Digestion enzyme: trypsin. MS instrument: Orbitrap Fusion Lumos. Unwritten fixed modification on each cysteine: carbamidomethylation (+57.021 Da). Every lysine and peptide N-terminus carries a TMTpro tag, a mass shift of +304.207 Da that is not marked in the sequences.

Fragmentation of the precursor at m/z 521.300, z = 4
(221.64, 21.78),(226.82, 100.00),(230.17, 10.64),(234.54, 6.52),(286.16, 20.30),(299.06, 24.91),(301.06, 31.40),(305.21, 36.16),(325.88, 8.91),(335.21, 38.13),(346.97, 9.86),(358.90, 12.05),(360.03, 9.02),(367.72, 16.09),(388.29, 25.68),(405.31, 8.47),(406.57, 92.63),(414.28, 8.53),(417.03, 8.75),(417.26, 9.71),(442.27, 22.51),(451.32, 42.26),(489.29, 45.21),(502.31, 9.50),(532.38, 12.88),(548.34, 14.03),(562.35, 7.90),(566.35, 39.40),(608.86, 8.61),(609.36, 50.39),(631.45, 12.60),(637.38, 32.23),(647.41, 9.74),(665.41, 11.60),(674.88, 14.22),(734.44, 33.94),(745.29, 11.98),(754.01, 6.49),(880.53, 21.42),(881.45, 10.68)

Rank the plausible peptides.
HEKVDMPAS[+27.9949]K
Reliability: good, 90%
Runners-up: -

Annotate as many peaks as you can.
  221.64 b1++
  286.16 b2++
  305.21 whole tag
  335.21 b3+++
  367.72 y4++
  406.57 b5+++
  414.28 a1+
  442.27 b1+
  451.32 y1+
  502.31 b3++
  532.38 KV internal
  548.34 y2-H2O+
  562.35 EK internal
  566.35 y2+
  609.36 b5++
  637.38 y3+
  647.41 KVD internal
  674.88 b6++
  734.44 y4+

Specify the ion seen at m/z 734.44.
The ion observed at m/z 734.44 is y4+. It represents the last 4 residues (PASK), charge 1+.

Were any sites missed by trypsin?
1, after K3.